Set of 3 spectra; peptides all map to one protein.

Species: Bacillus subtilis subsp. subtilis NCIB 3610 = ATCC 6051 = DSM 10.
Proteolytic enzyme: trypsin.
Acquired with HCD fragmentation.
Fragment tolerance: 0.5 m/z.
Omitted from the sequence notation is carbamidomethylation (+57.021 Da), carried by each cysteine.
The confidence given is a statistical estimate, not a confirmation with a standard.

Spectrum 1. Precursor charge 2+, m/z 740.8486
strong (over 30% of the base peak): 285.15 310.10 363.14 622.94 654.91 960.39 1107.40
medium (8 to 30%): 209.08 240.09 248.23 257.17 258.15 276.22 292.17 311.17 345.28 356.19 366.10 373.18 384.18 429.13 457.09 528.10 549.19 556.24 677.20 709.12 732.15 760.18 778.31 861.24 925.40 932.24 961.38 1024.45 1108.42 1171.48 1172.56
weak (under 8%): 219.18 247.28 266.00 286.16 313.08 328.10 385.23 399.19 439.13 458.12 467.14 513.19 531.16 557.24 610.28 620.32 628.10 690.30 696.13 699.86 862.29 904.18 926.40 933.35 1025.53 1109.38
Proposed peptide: TAHFVM[Oxidation]TGAWSEK, 99%
Labelled peaks:
| m/z | ion |
|---|---|
| 276.22 | y2 |
| 292.17 | b3-H2O |
| 310.10 | b3 |
| 363.14 | y3 |
| 429.13 | a4 |
| 439.13 | b4-H2O |
| 457.09 | b4 |
| 458.12 | b4 isotope |
| 531.16 | y4-H2O |
| 549.19 | y4 |
| 556.24 | b5 |
| 557.24 | b5 isotope |
| 620.32 | y5 |
| 654.91 | y11 2+ |
| 677.20 | y6 |
| 690.30 | y12 2+ |
| 778.31 | y7 |
| 861.24 | b8 |
| 862.29 | b8 isotope |
| 925.40 | y8 |
| 926.40 | y8 isotope |
| 932.24 | b9 |
| 933.35 | b9 isotope |
| 1024.45 | y9 |
| 1025.53 | y9 isotope |
| 1171.48 | y10 |
| 1172.56 | y10 isotope |

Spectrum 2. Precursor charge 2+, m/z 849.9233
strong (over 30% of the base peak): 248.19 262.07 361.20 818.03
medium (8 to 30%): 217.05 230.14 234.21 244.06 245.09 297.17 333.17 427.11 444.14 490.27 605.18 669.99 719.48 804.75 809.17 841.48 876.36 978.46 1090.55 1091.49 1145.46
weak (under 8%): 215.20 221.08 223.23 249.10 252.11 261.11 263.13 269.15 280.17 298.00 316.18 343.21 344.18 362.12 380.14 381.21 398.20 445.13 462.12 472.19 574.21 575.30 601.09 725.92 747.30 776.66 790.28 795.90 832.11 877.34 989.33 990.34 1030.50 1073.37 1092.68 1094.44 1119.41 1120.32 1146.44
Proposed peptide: M[Oxidation]NVTFTLRDDELTK, 99%
Labelled peaks:
| m/z | ion |
|---|---|
| 230.14 | y2-H2O |
| 234.21 | a2 |
| 244.06 | b2-H2O |
| 245.09 | b2-NH3 |
| 248.19 | y2 |
| 262.07 | b2 |
| 333.17 | a3 |
| 361.20 | y3 |
| 362.12 | y3 isotope |
| 444.14 | b4-H2O |
| 462.12 | b4 |
| 472.19 | y4-H2O |
| 490.27 | y4 |
| 605.18 | y5 or b10 2+ |
| 669.99 | y11 2+ or b11 2+ |
| 719.48 | y12 2+ |
| 876.36 | y7 |
| 1090.55 | y9 |
| 1091.49 | y9 isotope |
| 1094.44 | b9 |

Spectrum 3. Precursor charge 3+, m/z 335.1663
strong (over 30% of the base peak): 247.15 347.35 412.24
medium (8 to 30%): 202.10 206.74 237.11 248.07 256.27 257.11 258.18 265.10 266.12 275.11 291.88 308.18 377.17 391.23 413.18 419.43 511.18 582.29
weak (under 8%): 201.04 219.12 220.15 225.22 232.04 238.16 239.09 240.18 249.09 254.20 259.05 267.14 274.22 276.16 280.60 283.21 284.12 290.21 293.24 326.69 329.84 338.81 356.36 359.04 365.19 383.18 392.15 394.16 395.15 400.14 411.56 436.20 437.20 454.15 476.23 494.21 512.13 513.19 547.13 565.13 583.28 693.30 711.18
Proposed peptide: EYEAVHQK, 99%
Labelled peaks:
| m/z | ion |
|---|---|
| 206.74 | y3 2+ |
| 247.15 | b4 2+ |
| 256.27 | y4 2+ |
| 257.11 | y2-H2O |
| 258.18 | y2-NH3 |
| 265.10 | a2 |
| 275.11 | y2 |
| 291.88 | y5 2+ |
| 347.35 | y6-H2O 2+ |
| 412.24 | y3 |
| 413.18 | y3 isotope |
| 511.18 | y4 |
| 512.13 | y4 isotope |
| 582.29 | y5 |
| 583.28 | y5 isotope |

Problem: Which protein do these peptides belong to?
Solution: Phosphoserine aminotransferase (serC, P80862).

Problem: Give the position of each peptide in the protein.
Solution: EYEAVHQK (45-52), TAHFVMTGAWSEK (93-105), MNVTFTLRDDELTK (295-308).

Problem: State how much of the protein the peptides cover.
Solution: 35 of 359 residues; coverage 10%.